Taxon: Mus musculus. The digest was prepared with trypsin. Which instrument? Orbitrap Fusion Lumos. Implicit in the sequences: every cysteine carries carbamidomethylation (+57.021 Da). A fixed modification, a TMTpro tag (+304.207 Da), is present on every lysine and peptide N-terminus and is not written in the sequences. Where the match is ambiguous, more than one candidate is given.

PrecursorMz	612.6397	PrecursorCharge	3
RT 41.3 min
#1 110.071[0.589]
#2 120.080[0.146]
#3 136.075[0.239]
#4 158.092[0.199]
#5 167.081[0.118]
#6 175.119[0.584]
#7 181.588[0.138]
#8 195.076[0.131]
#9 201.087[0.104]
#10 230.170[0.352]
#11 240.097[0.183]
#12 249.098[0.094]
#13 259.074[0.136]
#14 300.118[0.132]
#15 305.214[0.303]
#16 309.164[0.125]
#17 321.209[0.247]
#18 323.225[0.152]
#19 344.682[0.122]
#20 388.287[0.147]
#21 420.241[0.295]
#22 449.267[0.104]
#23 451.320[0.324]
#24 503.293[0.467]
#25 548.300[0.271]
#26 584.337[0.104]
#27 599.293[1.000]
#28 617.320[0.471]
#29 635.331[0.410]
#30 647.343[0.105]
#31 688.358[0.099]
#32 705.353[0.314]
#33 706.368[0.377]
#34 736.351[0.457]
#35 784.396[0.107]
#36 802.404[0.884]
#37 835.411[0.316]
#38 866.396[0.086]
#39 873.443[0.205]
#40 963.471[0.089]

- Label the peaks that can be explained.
  158.092: y1-NH3, 175.119: y1, 201.087: int. AE, 300.118: int. PSD, 305.214: cleaved tag, 420.241: b1, 503.293: y4, 548.300: b2, 617.320: b3-H2O, 635.331: b3, 688.358: b4-H2O, 705.353: y6, 706.368: b4, 784.396: y7-H2O, 802.404: y7, 835.411: b5, 873.443: y8, 963.471: b6

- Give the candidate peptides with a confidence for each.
  DQSAEQAPSDLSQR
Match confidence: high, 99%

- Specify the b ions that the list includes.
  b1, b2, b3, b4, b5 and b6.

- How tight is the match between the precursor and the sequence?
  Theoretical m/z 612.6400; mass error -0.5 ppm.

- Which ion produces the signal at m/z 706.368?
  m/z 706.368 is assigned as b4, that is, the first 4 residues (DQSA), charge 1+.

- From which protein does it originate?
  Deubiquitinating protein VCPIP1 (Vcpip1, Q8CDG3), residues 1125 to 1138.